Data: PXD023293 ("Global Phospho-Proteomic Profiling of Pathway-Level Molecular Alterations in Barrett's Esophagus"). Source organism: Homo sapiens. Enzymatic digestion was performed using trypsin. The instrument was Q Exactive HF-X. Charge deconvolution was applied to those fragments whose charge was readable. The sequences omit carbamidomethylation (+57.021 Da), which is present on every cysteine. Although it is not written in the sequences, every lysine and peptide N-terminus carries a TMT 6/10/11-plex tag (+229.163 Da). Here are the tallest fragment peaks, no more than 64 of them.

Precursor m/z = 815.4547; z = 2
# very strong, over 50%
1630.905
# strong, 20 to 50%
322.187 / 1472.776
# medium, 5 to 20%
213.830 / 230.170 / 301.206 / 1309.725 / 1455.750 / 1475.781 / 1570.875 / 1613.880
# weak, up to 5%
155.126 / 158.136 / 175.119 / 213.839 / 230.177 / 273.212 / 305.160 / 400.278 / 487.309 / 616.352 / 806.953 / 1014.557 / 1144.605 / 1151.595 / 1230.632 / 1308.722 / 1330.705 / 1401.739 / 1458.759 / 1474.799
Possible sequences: {"AVSEGYKDFR": 0.99}
Chemical formula: C68[13C]8H118N16[15N]2O21
Theoretical neutral mass: 1628.8928 Da
Precursor mass error: +1.3 ppm
Matched intensity: 29%
Bonds covered: 6 of 9
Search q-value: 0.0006
Protein: Cytidine deaminase (CDA, P32320)
Taxon: Homo sapiens
Order not fixed by the main ion series: G5-D8
Identified fragments:
175.119  y1
230.170  cleaved tag
273.212  a1
301.206  b1
305.160  y2-NH3
322.187  y2
400.278  b2
487.309  b3
616.352  b4
1014.557  y6
1230.632  y8
1308.722  b8